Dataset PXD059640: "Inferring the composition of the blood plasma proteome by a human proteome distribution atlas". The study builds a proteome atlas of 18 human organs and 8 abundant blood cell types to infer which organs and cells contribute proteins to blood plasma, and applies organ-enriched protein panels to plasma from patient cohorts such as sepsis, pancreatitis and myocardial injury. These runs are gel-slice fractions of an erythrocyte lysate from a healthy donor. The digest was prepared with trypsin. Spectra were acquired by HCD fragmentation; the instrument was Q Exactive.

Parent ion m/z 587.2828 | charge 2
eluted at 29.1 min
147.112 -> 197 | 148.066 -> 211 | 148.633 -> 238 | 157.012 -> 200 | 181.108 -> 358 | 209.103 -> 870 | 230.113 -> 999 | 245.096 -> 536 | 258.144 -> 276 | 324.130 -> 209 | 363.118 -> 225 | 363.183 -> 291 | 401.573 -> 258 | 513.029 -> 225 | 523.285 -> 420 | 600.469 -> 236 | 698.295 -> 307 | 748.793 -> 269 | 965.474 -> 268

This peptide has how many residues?
10 amino acid residues.

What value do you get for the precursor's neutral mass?
First m/z − 1.00728, then × 2: 1172.551 Da.

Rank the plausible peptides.
HADIC(+57.02)TLSEK, probability 0.99

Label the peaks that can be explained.
147.11 is y1, 181.11 is a2, 209.10 is b2, 258.14 is y2-H2O, 324.13 is b3, 363.18 is y3, 698.30 is b6, 965.47 is y8

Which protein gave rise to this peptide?
Albumin (ALB, P02768), residues 534 to 543.

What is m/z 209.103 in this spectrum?
m/z 209.103 is assigned as b2, that is, the first 2 residues (HA), charge 1+.

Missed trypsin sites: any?
No site was missed.